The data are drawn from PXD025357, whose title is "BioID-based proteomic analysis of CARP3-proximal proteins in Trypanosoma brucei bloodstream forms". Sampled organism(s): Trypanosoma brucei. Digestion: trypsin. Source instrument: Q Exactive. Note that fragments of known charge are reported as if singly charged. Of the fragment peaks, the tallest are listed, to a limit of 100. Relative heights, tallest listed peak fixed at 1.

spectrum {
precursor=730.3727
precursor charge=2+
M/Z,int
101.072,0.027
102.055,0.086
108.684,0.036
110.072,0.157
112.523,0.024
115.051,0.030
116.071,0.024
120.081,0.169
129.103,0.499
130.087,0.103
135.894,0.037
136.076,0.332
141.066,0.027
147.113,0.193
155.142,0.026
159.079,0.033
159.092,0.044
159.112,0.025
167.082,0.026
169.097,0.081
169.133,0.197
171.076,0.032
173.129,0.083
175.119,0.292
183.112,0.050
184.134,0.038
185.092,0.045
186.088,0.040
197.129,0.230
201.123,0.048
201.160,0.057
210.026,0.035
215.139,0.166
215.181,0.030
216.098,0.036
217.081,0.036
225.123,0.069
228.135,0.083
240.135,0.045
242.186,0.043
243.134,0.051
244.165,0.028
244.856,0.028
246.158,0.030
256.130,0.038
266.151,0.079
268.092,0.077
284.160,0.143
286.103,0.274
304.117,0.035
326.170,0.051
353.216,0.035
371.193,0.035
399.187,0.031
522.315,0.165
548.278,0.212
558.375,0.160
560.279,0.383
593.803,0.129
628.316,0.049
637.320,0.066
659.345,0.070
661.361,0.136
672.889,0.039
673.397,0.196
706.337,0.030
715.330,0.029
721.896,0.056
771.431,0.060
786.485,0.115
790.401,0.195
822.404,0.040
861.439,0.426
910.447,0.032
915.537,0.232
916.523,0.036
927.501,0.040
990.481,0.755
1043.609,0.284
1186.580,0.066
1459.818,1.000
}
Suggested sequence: VSSPVEAELTQSGR, very high
PTMs: none | Formula: C60H102N18O24 | Calculated mass: 1458.7314 Da | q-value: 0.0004 | Neutral mass: 1458.731 Da | Order not shown by the fragments: V1-S2, T10-G13
Matched peaks: 101.072 (Q immonium); 102.055 (E immonium); 159.112 (a2); 169.097 (b2-H2O); 175.119 (y1); 256.130 (b3-H2O); 266.151 (int(SPV-H2O)); 284.160 (int(SPV)); 326.170 (int(PVE)); 371.193 (b4); 548.278 (y5); 593.803 (y11(2+)); 628.316 (y12-H2O(2+)); 637.320 (y12(2+)); 661.361 (y6); 790.401 (y7); 861.439 (y8); 990.481 (y9)